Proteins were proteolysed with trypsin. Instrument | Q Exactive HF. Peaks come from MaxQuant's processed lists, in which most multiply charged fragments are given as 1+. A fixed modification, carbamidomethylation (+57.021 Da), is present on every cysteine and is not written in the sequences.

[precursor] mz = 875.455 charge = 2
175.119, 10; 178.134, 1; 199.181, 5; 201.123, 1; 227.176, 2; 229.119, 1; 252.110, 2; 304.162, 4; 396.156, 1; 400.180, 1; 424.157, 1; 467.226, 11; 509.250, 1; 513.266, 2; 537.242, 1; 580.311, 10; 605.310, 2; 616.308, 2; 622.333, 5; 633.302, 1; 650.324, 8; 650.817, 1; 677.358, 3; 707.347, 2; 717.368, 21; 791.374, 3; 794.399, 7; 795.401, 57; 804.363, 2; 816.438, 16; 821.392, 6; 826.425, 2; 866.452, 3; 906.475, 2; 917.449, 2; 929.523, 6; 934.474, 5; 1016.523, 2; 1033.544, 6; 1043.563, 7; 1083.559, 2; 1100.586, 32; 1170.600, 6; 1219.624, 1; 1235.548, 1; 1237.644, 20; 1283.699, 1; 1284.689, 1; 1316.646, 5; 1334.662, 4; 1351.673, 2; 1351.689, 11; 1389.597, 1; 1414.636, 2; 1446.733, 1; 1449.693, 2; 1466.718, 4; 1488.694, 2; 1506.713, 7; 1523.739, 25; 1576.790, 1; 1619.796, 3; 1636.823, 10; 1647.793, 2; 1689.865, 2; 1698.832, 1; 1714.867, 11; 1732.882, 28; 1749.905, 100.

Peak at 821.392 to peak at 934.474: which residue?
The gap equals 113.082 and corresponds to leucine or isoleucine (L/I), which has a residue mass of 113.084.

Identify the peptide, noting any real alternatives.
* LLGDNHGNIVHLYER - almost certain, 99%

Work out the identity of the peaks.
precursor 1749.905
y9 1100.586
y13 1523.739
y5 717.368
y10 1237.644
y6 816.438
y11 1351.689
y3 467.226
y1 175.119
y14 1636.823
y4 580.311
b6 650.324
y8 1043.563
y13-NH3 1506.713
b11 1170.600
b8 821.392
y7 929.523
b10 1033.544
b9 934.474
a2 199.181
a6 622.333
y11-NH3 1334.662
y2 304.162
y12 1466.718
precursor-H2O 2+ 866.452
y14-NH3 1619.796
internal-NH 252.110
a9 906.475
b9-NH3 917.449
b7 707.347
b2 227.176
y9-NH3 1083.559
b10-NH3 1016.523
y12-NH3 1449.693
b5 513.266
b8-NH3 804.363
b12 1283.699
b6-NH3 633.302
internal-GDNH 424.157
y10-H2O 1219.624